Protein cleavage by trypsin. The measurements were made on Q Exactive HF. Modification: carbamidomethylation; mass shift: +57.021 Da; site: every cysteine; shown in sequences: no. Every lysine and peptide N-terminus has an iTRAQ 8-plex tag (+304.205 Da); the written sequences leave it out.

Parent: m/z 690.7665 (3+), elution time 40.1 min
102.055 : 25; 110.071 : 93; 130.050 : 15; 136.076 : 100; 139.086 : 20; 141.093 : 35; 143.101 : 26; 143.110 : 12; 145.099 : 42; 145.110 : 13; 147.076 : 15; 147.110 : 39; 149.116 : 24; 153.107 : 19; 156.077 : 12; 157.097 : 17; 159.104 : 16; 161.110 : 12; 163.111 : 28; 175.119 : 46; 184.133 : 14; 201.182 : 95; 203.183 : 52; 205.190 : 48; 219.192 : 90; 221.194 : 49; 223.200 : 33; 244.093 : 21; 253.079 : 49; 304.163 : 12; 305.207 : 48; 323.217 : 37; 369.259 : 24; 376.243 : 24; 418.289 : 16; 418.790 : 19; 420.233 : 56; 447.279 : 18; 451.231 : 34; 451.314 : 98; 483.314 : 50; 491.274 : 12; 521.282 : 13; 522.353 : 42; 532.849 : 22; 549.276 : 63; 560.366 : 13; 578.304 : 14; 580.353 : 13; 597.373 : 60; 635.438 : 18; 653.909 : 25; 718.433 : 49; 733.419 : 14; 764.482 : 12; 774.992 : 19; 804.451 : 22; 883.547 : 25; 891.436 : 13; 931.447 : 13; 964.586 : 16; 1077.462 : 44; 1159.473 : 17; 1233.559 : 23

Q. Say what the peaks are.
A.
451.314 y1
522.353 y2
635.438 y3
764.482 y4
369.259 b1(2+)
418.790 b2(2+)
483.314 b3(2+)
532.849 b4(2+)
597.373 b5(2+)
653.909 b6(2+)
718.433 b7(2+)
102.055 Imm-E

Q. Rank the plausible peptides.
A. KVEVELELAK - 0.99

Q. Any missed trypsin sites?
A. Uncut after K1; total 1.

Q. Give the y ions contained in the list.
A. y1, y2, y3 and y4.

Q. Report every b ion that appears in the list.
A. b1, b2, b3, b4, b5, b6 and b7.